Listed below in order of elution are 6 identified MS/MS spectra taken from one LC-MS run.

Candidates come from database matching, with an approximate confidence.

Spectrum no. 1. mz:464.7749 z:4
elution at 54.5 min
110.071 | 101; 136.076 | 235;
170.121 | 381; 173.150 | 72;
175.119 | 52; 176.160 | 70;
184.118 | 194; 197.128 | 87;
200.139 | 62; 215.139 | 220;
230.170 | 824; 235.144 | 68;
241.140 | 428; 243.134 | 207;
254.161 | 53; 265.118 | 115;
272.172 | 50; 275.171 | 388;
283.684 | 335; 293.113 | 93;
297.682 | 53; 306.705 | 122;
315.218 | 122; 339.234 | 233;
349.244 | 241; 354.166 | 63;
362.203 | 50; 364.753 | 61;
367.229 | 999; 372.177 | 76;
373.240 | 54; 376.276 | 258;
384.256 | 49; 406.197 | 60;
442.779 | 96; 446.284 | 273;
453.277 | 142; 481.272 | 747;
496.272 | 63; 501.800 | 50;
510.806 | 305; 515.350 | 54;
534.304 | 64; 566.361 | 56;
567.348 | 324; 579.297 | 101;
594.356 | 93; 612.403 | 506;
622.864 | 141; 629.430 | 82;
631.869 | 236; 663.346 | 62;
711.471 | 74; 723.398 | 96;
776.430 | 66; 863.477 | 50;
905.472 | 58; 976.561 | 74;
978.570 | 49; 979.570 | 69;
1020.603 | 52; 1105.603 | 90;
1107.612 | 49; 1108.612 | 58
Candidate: [+229.1629]-HNIEIEYVPRK[+229.1629] (confidence 99%)
Elemental formula: C79[13C]8H140N20[15N]2O22
Precursor error: -0.9 ppm
Share of listed intensity explained: 74%
Residues whose order the peaks leave open: P9-R10
Fragment annotation:
imm. H	110.071
imm. Y	136.076
b1 2+	184.118
int. VP	197.128
int. IE-CO	215.139
intact tag	230.170
b2 2+	241.140
int. IE	243.134
int. PR	254.161
int. EY-CO	265.118
int. EY	293.113
b3 2+	297.682
y3-NH3 2+	306.705
y3 2+	315.218
a1	339.234
int. EIE-H2O	354.166
b4 2+	362.203
y4 2+	364.753
b1	367.229
int. EIE	372.177
y1	376.276
int. IEY	406.197
y5 2+	446.284
a2	453.277
b2	481.272
y6-H2O 2+	501.800
y6 2+	510.806
y2-NH3	515.350
a3	566.361
y7 2+	567.348
b3	594.356
y3-NH3	612.403
y8-H2O 2+	622.864
y3	629.430
y8 2+	631.869
y4-NH3	711.471
b4	723.398
y6	1020.603

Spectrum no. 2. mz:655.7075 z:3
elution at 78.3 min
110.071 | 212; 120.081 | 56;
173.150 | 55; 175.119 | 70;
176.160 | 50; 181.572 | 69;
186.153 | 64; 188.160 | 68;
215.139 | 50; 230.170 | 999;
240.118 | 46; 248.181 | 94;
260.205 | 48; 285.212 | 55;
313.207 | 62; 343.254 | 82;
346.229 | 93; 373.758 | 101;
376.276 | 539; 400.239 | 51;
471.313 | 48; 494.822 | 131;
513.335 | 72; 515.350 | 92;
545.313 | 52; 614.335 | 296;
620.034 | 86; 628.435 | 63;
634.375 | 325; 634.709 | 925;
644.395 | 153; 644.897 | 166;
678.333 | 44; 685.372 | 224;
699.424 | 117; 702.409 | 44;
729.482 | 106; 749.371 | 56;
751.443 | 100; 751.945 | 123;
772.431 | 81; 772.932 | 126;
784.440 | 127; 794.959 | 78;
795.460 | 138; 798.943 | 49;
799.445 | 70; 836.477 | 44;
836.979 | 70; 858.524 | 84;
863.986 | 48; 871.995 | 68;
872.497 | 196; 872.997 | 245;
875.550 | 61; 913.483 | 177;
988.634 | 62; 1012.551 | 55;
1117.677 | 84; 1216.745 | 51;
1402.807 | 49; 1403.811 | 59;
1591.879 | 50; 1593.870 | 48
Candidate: [+229.1629]-M[+15.9949]SVDAVEIETLRK[+229.1629] (confidence 99%)
Elemental formula: C79[13C]8H151N19[15N]2O27S
Precursor error: -0.6 ppm
Share of listed intensity explained: 55%
Residues whose order the peaks leave open: T10-R12
Fragment annotation:
intact tag	230.170
y4 2+	373.758
y1	376.276
b2-CH4SO	400.239
y6 2+	494.822
y2-NH3	515.350
b4-CH4SO	614.335
y3-NH3	628.435
p-CH4SO 3+	634.375
y9 2+	644.395
y9 2+ M+1	644.897
b4	678.333
b5-CH4SO	685.372
y4-NH3	729.482
b5	749.371
y11 2+	751.443
y11 2+ M+1	751.945
b6-CH4SO	784.440
y12 2+	794.959
y12 2+ M+1	795.460
y5-NH3	858.524
y5	875.550
b7-CH4SO	913.483
y6	988.634
y7	1117.677
y8	1216.745
y10	1402.807
y10 M+1	1403.811

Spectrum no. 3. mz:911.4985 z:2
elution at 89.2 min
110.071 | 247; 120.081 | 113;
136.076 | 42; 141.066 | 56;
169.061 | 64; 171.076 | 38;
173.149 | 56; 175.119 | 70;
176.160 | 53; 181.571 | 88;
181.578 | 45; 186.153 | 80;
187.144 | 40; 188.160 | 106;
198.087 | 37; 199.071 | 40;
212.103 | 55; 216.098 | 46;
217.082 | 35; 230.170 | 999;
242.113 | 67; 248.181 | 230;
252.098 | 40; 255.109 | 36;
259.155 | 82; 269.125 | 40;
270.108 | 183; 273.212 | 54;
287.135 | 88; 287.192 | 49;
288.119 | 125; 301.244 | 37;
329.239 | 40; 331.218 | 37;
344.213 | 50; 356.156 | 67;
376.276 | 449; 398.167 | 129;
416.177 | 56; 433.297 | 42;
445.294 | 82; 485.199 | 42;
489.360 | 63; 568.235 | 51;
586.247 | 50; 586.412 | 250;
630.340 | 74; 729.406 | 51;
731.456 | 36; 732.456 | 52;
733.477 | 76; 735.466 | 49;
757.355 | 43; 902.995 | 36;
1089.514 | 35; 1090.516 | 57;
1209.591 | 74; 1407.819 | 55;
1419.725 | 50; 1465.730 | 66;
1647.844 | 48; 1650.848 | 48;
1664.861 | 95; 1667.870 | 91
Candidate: [+42.0106]-SGTQSTITDRFPLK[+229.1629] (confidence 90%)
Elemental formula: C77[13C]4H133N20[15N]O26
Precursor error: -0.6 ppm
Share of listed intensity explained: 48%
Residues whose order the peaks leave open: S1-T3, S5-R10
Fragment annotation:
imm. F	120.081
b2-H2O	169.061
intact tag	230.170
int. GTQ-H2O	269.125
b3-H2O	270.108
int. GTQ	287.135
b3	288.119
y1	376.276
b4-H2O	398.167
b4	416.177
b5-H2O	485.199
y2	489.360
b6-H2O	586.247
y3	586.412
y4	733.477
b10	1089.514

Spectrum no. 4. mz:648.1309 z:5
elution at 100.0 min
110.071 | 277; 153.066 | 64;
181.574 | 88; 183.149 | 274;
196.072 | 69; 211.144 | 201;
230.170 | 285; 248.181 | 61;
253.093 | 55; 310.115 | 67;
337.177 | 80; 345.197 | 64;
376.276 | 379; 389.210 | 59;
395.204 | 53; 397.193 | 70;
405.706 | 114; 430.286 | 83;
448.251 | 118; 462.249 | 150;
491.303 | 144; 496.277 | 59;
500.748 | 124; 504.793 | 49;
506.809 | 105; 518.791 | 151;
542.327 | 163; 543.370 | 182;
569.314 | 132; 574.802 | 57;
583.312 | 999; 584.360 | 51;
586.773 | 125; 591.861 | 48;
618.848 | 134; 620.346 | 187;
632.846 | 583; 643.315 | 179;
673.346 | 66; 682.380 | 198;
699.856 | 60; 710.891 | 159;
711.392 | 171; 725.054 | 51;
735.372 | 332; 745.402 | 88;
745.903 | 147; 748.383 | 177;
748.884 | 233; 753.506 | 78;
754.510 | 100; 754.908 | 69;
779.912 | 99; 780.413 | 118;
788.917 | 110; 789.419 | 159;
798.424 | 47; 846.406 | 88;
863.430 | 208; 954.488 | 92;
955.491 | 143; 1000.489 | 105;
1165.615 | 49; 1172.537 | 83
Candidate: [+229.1629]-DGRDHIIEVVGSSM[+15.9949]PLIGDHQDEDK[+229.1629] (confidence 99%)
Elemental formula: C131[13C]8H224N36[15N]2O48S
Precursor error: -0.1 ppm
Share of listed intensity explained: 76%
Residues whose order the peaks leave open: G2-D4, S12-M14, G18-D19
Fragment annotation:
imm. H	110.071
int. PL-CO	183.149
int. PL	211.144
intact tag	230.170
int. DH	253.093
int. GDH	310.115
b4 2+	337.177
b1	345.197
y1	376.276
b8 3+	389.210
b5-NH3 2+	397.193
b5 2+	405.706
b6 2+	462.249
y2	491.303
int. PLIGD	496.277
y6 2+	500.748
b7 2+	518.791
b8-NH3 2+	574.802
b8 2+	583.312
y8 2+	586.773
y3	620.346
b9 2+	632.846
y9 2+	643.315
b4	673.346
b10 2+	682.380
y10 2+	699.856
b11 2+	710.891
b11 2+ M+1	711.392
y4	735.372
b12-H2O 2+	745.402
b12-H2O 2+ M+1	745.903
y11 2+	748.383
y11 2+ M+1	748.884
b13-H2O 2+	788.917
b13-H2O 2+ M+1	789.419
y5-NH3	846.406
y5	863.430
y6	1000.489
b8	1165.615
y8	1172.537

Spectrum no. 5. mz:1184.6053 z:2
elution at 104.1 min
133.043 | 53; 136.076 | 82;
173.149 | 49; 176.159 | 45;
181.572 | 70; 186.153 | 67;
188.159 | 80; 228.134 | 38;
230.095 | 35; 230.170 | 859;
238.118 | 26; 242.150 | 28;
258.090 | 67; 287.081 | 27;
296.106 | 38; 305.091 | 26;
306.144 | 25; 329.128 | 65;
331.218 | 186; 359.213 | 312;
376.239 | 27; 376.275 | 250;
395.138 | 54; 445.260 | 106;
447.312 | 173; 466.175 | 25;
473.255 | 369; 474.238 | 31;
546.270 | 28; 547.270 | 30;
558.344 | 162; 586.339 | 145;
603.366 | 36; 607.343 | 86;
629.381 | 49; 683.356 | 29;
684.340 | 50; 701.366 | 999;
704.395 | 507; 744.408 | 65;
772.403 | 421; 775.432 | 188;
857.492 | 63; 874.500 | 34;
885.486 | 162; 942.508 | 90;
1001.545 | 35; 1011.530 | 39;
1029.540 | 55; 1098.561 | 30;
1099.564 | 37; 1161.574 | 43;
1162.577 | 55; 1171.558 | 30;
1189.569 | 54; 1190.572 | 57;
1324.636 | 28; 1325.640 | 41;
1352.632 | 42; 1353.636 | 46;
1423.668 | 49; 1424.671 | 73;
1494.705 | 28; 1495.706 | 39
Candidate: [+229.1629]-ENLDALGSC[+57.0215]YAAVAPC[+57.0215]AK[+229.1629] (confidence 99%)
Elemental formula: C96[13C]8H168N24[15N]2O32S2
Precursor error: -0.3 ppm
Share of listed intensity explained: 91%
Residues whose order the peaks leave open: none
Fragment annotation:
imm. C(cam)	133.043
imm. Y	136.076
int. NL	228.134
int. PC[+57.0215]-CO	230.095
intact tag	230.170
int. ALG	242.150
int. PC[+57.0215]	258.090
int. GSC[+57.0215]-H2O	287.081
int. GSC[+57.0215]	305.091
int. YAA	306.144
int. APC[+57.0215]	329.128
a1	331.218
b1	359.213
y1	376.275
int. C[+57.0215]YA	395.138
a2	445.260
y2	447.312
int. C[+57.0215]YAA	466.175
b2	473.255
a3	558.344
b3	586.339
y3	607.343
b4-H2O	683.356
b4-NH3	684.340
b4	701.366
y4	704.395
a5	744.408
b5	772.403
y5	775.432
a6	857.492
y6	874.500
b6	885.486
b7	942.508
a8	1001.545
b8-H2O	1011.530
b8	1029.540
a9	1161.574
a9 M+1	1162.577
b9-H2O	1171.558
b9	1189.569
b9 M+1	1190.572
a10	1324.636
a10 M+1	1325.640
b10	1352.632
b10 M+1	1353.636
b11	1423.668
b11 M+1	1424.671
b12	1494.705
b12 M+1	1495.706

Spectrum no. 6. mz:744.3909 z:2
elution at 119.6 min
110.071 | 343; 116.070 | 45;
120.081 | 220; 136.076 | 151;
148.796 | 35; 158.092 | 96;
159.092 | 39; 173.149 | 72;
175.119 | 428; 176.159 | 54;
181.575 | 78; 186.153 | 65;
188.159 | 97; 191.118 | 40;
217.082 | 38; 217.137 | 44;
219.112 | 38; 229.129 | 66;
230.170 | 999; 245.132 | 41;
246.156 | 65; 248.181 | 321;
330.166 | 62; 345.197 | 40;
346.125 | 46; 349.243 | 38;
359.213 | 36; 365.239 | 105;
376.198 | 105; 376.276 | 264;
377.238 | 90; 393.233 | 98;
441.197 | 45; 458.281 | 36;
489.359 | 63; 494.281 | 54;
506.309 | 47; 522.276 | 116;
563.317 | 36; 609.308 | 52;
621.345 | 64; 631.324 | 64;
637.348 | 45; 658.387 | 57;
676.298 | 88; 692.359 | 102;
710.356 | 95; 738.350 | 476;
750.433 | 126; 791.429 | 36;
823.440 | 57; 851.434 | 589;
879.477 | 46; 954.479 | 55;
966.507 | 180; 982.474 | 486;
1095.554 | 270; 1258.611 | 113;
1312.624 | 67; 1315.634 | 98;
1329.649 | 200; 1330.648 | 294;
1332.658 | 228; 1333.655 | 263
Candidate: [+229.1629]-YESELMIFAR (confidence 99%)
Elemental formula: C65[13C]4H107N14[15N]O19S
Precursor error: -1.4 ppm
Share of listed intensity explained: 61%
Residues whose order the peaks leave open: none
Fragment annotation:
imm. F	120.081
imm. Y	136.076
y1-NH3	158.092
y1	175.119
int. FA-CO	191.118
int. ES	217.082
int. LM-CO	217.137
int. FA	219.112
y2-NH3	229.129
intact tag	230.170
int. LM	245.132
y2	246.156
int. SEL	330.166
int. ESE	346.125
a1	365.239
y3-NH3	376.198
b1	393.233
a2	494.281
y4	506.309
b2	522.276
b3	609.308
y5	637.348
a4	710.356
b4	738.350
y6	750.433
a5	823.440
b5	851.434
y7	879.477
a6	954.479
y8	966.507
b6	982.474
b7	1095.554

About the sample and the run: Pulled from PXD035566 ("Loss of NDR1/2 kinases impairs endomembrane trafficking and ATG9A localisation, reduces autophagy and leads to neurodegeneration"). Species of origin: Mus musculus. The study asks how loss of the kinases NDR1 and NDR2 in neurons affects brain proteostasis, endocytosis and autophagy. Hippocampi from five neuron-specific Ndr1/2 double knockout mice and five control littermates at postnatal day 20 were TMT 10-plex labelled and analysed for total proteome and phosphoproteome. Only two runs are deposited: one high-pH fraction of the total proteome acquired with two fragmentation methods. Experimental condition: strain: C57BL/6J background; material: hippocampus; time: postnatal day 20; extract: total proteome (phospho-enrichment flow-through), high-pH reversed-phase fraction; tmt mix: 5 control and 5 Ndr1/2 double knockout hippocampi; fraction: high-pH fraction 4. The enzyme used for digestion was trypsin. MS2 spectra: HCD, acquired on Orbitrap Eclipse.